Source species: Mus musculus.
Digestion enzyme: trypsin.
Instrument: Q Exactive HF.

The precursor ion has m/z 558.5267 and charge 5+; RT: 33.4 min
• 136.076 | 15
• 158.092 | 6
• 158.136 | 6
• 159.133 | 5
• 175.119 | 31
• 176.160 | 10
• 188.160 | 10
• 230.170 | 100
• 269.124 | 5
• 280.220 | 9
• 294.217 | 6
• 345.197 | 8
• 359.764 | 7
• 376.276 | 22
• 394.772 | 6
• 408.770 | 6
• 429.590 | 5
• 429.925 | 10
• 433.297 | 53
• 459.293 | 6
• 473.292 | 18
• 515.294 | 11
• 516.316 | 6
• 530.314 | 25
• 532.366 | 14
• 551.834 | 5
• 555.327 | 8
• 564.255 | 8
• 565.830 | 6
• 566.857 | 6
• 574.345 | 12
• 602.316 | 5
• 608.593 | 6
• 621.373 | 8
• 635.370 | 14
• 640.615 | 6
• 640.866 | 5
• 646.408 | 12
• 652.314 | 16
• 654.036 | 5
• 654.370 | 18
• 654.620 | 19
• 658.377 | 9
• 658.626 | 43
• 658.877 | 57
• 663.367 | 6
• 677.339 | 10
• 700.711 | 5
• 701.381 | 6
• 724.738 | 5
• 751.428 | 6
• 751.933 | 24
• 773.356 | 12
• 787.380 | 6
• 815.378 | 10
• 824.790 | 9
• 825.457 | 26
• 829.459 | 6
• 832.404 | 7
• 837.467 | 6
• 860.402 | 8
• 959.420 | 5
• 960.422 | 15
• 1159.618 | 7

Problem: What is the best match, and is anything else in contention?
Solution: [TMT6plex]-K[TMT6plex]QTENARPSGEK[TMT6plex]ENVGK[TMT6plex] - near certain

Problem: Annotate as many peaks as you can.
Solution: cleaved tag at 230.170 | b1++ at 294.217 | y1 at 376.276 | b3++ at 408.770 | b7+++ at 429.590 | y2 at 433.297 | b4++ at 473.292 | b5++ at 530.314 | y3 at 532.366 | b6++ at 565.830 | y6++ at 566.857 | b7-NH3++ at 635.370 | y4 at 646.408 | y10++ at 751.933

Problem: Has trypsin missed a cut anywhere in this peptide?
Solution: 2 altogether: after K1 and K12.

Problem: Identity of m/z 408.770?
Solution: m/z 408.770 is labelled b3++, which refers to the first 3 residues (KQT), charge 2+.

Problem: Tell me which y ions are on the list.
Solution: y1, y2, y3, y4, y6 and y10.

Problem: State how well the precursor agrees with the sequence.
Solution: Using the theoretical m/z of 558.5276, one obtains an error of -1.5 ppm.